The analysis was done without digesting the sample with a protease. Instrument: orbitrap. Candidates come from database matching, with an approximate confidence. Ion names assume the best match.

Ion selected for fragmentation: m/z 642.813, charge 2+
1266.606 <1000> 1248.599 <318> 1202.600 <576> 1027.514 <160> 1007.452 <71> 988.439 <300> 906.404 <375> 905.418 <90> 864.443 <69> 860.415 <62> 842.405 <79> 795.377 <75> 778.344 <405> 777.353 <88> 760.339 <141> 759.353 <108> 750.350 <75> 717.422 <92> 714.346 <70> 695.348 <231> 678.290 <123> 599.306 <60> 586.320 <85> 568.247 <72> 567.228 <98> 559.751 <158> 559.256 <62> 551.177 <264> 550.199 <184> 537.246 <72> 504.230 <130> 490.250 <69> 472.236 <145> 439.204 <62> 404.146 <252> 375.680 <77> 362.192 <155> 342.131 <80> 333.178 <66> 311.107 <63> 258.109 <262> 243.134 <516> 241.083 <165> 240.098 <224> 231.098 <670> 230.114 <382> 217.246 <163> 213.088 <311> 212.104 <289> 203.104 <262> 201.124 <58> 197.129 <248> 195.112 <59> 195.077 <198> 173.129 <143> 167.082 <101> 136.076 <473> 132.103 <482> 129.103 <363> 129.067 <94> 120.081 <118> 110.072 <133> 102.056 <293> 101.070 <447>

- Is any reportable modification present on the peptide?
  Yes, specifically oxidation on M4.

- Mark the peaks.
  101.07 [a(1)] | 102.06 [immonium E] | 132.10 [y(1)] | 136.08 [immonium Y] | 203.10 [internal TE-CO] | 213.09 [internal TE-H2O] | 230.11 [a(2)] | 231.10 [internal TE] | 240.10 [b(2)-H2O] | 241.08 [b(2)-NH3] | 243.13 [y(2)-H2O] | 258.11 [b(2)] | 311.11 [internal YM[Oxidation]] | 362.19 [y(3)] | 404.15 [b(3)-NH3] | 439.20 [internal YM[Oxidation]K] | 472.24 [y(4)-H2O] | 490.25 [y(4)] | 504.23 [b(8)-NH3++] | 550.20 [b(4)-H2O] | 551.18 [b(4)-NH3] | 568.25 [b(9)-H2O++] | 678.29 [b(5)-H2O] | 717.42 [y(6)] | 777.35 [b(6)-H2O] | 778.34 [b(6)-NH3] | 795.38 [b(6)] | 864.44 [y(7)] | 905.42 [b(7)-H2O] | 906.40 [b(7)-NH3] | 1007.45 [b(8)-NH3] | 1027.51 [y(8)]

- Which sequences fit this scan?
  QEYM[Oxidation]KVQTEI
Conf.: 0.99

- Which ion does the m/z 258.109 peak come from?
  m/z 258.109 = b(2); the first 2 residues (QE), charge 1+.

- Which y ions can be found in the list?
  y1, y3, y4, y6, y7 and y8.

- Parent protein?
  Mitogen-activated protein kinase kinase kinase 7 (MAP3K7, O43318), residues 531 to 540.

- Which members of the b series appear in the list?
  b2 and b6.